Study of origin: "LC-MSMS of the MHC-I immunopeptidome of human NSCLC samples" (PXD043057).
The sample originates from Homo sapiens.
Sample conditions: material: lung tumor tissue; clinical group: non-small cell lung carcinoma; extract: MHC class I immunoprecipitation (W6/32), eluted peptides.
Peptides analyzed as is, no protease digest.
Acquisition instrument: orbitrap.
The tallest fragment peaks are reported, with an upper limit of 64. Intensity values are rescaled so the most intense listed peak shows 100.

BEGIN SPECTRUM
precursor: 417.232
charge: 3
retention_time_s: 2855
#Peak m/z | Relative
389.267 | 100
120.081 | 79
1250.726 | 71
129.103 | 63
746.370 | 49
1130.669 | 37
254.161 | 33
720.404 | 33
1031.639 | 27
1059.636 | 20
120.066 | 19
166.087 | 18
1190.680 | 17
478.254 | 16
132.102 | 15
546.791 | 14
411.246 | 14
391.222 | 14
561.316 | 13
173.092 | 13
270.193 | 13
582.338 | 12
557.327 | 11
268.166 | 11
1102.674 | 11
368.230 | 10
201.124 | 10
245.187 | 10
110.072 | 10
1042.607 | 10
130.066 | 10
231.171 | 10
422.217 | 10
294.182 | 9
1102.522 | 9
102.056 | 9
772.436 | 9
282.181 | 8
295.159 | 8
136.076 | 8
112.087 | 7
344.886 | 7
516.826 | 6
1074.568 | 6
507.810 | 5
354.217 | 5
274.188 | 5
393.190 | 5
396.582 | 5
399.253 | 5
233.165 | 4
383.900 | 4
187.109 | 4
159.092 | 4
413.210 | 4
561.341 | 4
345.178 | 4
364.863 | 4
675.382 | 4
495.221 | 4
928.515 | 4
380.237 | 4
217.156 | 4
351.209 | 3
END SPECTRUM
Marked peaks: y_1 166.087 | y_2 294.182 | y_5 561.341 | y_6 675.382 | y_7 772.436 | b_2 254.161 | b_3 391.222 | b_4 478.254 | b_6++ 345.178 | b_7 746.370 | b_8++ 422.217 | b_3-H2O++ 187.109 | b_8-H2O++ 413.210 | internal GPL 268.166 | imm(H) 110.072 | imm(R-NH3) 112.087 | imm(F) 120.081
Assignment: RPHSPNGPLKF
Confidence in the match: 0.99
Molecular formula: C57H88N18O14
Calculated mass: 1248.6727 Da
Matched intensity: 29%
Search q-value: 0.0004
Source protein: Ephrin-A5 (EFNA5, P52803)
Residues: 104-114
Protein's organism: Homo sapiens
Neutral mass: 1248.674 Da